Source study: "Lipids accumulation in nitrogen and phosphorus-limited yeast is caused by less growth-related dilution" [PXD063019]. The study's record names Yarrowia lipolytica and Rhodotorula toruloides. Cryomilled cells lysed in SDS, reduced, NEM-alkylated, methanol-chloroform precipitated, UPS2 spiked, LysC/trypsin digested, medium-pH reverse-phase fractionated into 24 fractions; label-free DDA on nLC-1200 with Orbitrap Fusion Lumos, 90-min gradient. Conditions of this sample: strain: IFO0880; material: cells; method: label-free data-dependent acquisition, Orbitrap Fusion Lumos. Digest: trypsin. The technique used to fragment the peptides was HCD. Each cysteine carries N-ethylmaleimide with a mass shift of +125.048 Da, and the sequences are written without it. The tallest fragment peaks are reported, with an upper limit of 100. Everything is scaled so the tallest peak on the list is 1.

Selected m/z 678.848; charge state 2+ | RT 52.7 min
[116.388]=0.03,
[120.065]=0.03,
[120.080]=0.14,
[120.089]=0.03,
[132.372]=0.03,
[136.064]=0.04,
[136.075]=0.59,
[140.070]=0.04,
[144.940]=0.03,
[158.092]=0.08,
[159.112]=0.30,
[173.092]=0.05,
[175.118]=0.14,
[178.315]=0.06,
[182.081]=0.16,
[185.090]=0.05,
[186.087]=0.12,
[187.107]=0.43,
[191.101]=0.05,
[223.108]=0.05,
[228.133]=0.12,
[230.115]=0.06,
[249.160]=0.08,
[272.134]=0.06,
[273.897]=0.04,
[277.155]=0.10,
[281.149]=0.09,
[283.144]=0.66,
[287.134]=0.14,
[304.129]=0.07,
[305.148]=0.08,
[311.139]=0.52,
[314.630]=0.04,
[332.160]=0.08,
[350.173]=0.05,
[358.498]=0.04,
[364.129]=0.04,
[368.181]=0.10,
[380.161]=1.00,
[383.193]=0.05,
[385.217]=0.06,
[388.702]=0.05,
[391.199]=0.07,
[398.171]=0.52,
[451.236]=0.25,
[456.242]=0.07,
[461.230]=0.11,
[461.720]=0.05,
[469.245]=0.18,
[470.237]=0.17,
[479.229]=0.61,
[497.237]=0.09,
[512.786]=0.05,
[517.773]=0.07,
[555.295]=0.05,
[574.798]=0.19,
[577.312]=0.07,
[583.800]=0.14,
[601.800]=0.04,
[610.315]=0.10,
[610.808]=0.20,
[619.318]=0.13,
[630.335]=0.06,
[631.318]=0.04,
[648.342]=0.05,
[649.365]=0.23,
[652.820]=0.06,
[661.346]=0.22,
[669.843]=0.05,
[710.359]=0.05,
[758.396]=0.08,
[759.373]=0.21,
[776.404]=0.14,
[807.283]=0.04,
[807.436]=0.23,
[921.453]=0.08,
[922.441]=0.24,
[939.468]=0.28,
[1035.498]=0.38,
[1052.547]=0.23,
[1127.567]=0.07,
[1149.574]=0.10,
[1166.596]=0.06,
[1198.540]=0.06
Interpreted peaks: 120.065: y1, 136.075: imm. Y, 173.092: y2-H2O, 191.101: y2, 230.115: b2, 287.134: y3-H2O, 305.148: y3, 388.702: b7++, 391.199: internal YLN, 461.230: b8-H2O++, 461.720: b8-NH3++, 470.237: b8++, 517.773: b9-H2O++, 555.295: y10-H2O++, 574.798: b10-H2O++, 577.312: b5, 583.800: b10++, 610.315: b11-H2O++, 610.808: b11-NH3++, 619.318: b11++, 630.335: b6-H2O, 631.318: b6-NH3, 648.342: b6, 669.843: precursor-H2O++, 710.359: internal PHLAQY, 758.396: b7-H2O, 759.373: b7-NH3, 776.404: b7, 921.453: b8-H2O, 922.441: b8-NH3, 939.468: b8, 1052.547: b9, 1127.567: y10, 1149.574: b10-NH3, 1166.596: b10
Interpretation: QTPHLAQYLNAT
Confidence: secure
Modifications: none | Elemental formula: C60H93N17O19 | Theoretical neutral mass: 1355.6834 Da | Intensity explained: 34% | Bond coverage: 8 of 11 | Measured neutral mass: 1355.681 Da | Residues whose order the peaks leave open: Q1-T2, P3-L5